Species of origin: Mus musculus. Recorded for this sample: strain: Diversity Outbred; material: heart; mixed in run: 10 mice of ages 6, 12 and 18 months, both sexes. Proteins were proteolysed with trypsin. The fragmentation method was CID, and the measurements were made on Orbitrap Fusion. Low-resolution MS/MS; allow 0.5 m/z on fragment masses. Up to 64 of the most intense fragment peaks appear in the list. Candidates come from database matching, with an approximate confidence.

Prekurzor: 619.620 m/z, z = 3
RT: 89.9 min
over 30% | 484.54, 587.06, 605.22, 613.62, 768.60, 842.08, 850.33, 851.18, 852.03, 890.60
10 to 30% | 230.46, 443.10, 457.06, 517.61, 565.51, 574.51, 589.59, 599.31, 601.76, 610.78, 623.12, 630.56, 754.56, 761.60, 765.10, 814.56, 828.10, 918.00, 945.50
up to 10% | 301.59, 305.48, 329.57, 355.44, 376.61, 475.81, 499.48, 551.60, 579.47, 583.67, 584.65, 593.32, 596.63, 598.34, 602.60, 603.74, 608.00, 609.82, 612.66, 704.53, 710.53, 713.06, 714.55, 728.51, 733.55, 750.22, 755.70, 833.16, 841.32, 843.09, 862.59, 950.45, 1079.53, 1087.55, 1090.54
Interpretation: [+229.1629]-VTSLMEGC[+57.0215]DYQFR with a sodium ion in place of a proton (+21.982 Da); the site is not settled (90%)
Neutral mass: 1855.838 Da
Marked peaks:
  484.54 y7^2+
  499.48 b3-18
  623.12 b9^2+
  630.56 b4
  704.53 b10^2+
  714.55 y11^2+
  761.60 b5
  765.10 y12^2+
  768.60 b11^2+
  833.16 b12-18^2+
  842.08 b12^2+
  890.60 b6
  950.45 y7-17
  1079.53 y8-17